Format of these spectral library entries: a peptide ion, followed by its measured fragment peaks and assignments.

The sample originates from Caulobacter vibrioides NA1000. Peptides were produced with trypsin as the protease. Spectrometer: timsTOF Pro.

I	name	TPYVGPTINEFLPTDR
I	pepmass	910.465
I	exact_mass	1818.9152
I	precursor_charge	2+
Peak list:
261.125 = 3
329.145 = 1
344.161 = 1 <b3-H2O>
360.189 = 2 <internal PYV>
361.197 = 2
362.171 = 8 <b3>
417.212 = 2 <internal PYVG>
432.237 = 1
433.248 = 4
443.227 = 1 <b4-H2O>
461.239 = 12 <b4>
470.195 = 1
488.247 = 12 <y4>
500.249 = 1 <b5-H2O>
518.261 = 6 <b5>
547.266 = 1
557.221 = 3
575.243 = 2
601.331 = 3 <y5>
653.300 = 3
662.289 = 3
670.308 = 5
680.348 = 1 <y12++>
688.323 = 4
733.324 = 7
741.350 = 3
742.336 = 2
759.359 = 3
846.405 = 2
847.410 = 2
855.415 = 2
860.943 = 3
872.450 = 2
877.441 = 1 <y7>
903.450 = 1
912.966 = 2
929.439 = 1
947.457 = 7
955.483 = 2
991.483 = 4 <y8>
1060.545 = 8
1131.576 = 6
1244.652 = 2
1302.666 = 5 <y11>
1333.695 = 1
1333.735 = 1
1359.700 = 3 <y12>
1360.698 = 5
1427.697 = 2
1445.739 = 1
1458.764 = 3 <y13>
1546.797 = 2
1621.822 = 5 <y14>
1621.835 = 5
1717.869 = 5
1800.904 = 8
1819.829 = 3
1819.922 = 100 <p>
END
Match probability: 0.99

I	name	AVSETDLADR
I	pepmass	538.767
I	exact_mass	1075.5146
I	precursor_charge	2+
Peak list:
217.081 = 4 <internal SE>
240.135 = 1 <b3-H2O>
248.160 = 3
258.145 = 1 <b3>
282.108 = 1
290.146 = 2 <y2>
318.127 = 1 <internal SET>
345.675 = 1 <y6++>
361.184 = 7 <y3>
372.163 = 1
415.146 = 3
422.220 = 1
433.157 = 3 <internal SETD>
443.222 = 1
444.279 = 1
457.241 = 2 <y4-NH3>
474.267 = 19 <y4>
494.235 = 2
528.230 = 1
571.285 = 2 <y5-H2O>
572.260 = 1
581.267 = 2
583.278 = 2
589.294 = 20 <y5>
591.279 = 1
599.268 = 1
599.296 = 2
609.267 = 2
617.278 = 2
630.343 = 7
667.845 = 1
668.342 = 1
672.330 = 1 <y6-H2O>
673.322 = 2 <y6-NH3>
676.345 = 1
690.342 = 48 <y6>
690.372 = 1
722.343 = 2
743.428 = 4
761.361 = 2
801.371 = 4 <y7-H2O>
819.385 = 16 <y7>
863.390 = 1
870.393 = 4
881.483 = 6
888.408 = 16 <y8-H2O>
891.567 = 1
906.381 = 4
906.417 = 100 <y8>
916.399 = 2
952.531 = 1
987.473 = 2 <y9-H2O>
998.468 = 1
1005.484 = 2 <y9>
1015.469 = 4
1036.498 = 1
1040.508 = 2
1058.519 = 3
1076.508 = 1
END
Match probability: 0.99